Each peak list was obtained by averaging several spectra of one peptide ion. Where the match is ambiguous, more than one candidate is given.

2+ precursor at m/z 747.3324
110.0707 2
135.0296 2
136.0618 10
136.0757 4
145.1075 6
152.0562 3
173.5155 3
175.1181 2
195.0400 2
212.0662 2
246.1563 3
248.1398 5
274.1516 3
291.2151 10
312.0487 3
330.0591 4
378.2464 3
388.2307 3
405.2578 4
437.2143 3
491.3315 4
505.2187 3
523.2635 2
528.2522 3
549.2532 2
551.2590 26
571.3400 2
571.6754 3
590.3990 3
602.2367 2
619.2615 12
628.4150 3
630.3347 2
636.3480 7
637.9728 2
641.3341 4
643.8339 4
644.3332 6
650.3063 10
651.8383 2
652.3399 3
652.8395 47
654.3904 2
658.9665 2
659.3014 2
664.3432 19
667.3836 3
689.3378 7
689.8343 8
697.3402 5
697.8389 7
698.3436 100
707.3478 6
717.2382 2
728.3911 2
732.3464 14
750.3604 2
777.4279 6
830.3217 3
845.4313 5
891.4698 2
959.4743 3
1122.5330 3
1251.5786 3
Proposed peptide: (itraq4)-EYNIINTC(cam)S(ph)R (75%); else (itraq4)-EYNIINT(ph)C(cam)SR (25%)
These differ only in where the modification sits.
Assigned peaks, assuming the first:
m/z 175.1181: y1
m/z 717.2382: y5
m/z 830.3217: y6
m/z 274.1516: b1
m/z 437.2143: b2
m/z 551.2590: b3
m/z 664.3432: b4
m/z 777.4279: b5
m/z 891.4698: b6
m/z 505.2187: y4-H3PO4
m/z 619.2615: y5-H3PO4
m/z 732.3464: y6-H3PO4
m/z 845.4313: y7-H3PO4
m/z 959.4743: y8-H3PO4
m/z 1122.5330: y9-H3PO4
m/z 246.1563: a1
m/z 523.2635: a3
m/z 636.3480: a4
m/z 698.3436: precursor-H3PO4 2+
m/z 136.0757: imm(Y)
m/z 145.1075: whole tag

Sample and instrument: Species: Plasmodium falciparum. Fragment ions were generated by HCD.